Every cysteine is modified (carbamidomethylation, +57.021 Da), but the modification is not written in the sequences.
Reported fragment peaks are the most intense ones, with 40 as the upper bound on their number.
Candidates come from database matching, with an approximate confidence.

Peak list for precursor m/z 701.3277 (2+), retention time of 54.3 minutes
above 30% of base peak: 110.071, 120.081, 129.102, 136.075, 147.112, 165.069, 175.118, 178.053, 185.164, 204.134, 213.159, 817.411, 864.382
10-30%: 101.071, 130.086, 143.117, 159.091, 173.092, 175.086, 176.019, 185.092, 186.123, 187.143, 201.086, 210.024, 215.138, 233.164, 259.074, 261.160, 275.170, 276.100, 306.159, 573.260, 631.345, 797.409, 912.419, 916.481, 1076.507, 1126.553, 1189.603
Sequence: LFNYYGAPDADR
Certainty: good
Runners-up: n/a
Mods: none
Molecular formula: C64H88N16O20
Calculated monoisotopic mass: 1400.6361 Da
Error: +3.4 ppm
Intensity explained: 23%
Cleavages seen: 4 of 11
Precursor neutral mass: 1400.641 Da
Order not fixed by the main ion series: L1-F2, N3-Y4, Y5-A7, P8-D11
Matched peaks:
175.118 y1 +R
573.260 y5
864.382 y8 +YGA
261.160 b2 +LF
233.164 a2
120.081 F immonium
136.075 Y immonium

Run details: Experimental condition: organism: human gut metagenome; material: feces; clinical group: healthy; extract: protein fraction from sequential DNA/RNA/protein extraction, in-gel tryptic digest. Digestion of the proteins employed trypsin. Which instrument? Q Exactive HF.